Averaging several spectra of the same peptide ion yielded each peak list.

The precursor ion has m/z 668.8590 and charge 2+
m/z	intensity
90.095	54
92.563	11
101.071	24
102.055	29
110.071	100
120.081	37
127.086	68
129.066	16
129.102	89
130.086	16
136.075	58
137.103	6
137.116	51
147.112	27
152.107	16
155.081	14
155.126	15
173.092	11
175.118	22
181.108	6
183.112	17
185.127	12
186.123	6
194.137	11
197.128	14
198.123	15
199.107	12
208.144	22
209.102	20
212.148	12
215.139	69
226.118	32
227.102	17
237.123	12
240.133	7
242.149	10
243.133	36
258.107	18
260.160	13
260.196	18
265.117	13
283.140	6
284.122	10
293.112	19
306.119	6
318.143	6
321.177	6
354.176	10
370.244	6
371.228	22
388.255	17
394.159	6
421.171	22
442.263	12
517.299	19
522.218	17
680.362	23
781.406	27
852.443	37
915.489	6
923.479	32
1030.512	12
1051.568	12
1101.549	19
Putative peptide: LEK[+43.0058]AATYEQIK
Confidence: confident
Modifications: carbamylation on K3
Chemical formula: C59H97N15O20
Theoretical neutral mass: 1335.7034 Da
Bond coverage: 9 of 10
From protein: Glyceraldehyde-3-phosphate dehydrogenase A (gapA, P0A9B2)
Species: Escherichia coli
Order taken from the database: L1-E2
Labelled peaks: 101.071 -> immonium Q | 102.055 -> immonium E | 129.102 -> y1-18 | 130.086 -> y1-17 | 136.075 -> immonium Y | 147.112 -> y1 | 215.139 -> a2 | 243.133 -> b2 | 260.196 -> y2 | 370.244 -> y3-18 | 371.228 -> y3-17 | 388.255 -> y3 | 394.159 -> internal-TYE | 421.171 -> internal-YEQ | 517.299 -> y4 | 522.218 -> internal-TYEQ | 680.362 -> y5 | 781.406 -> y6 | 852.443 -> y7 | 923.479 -> y8

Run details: This one is from Escherichia coli. Frag. method: HCD.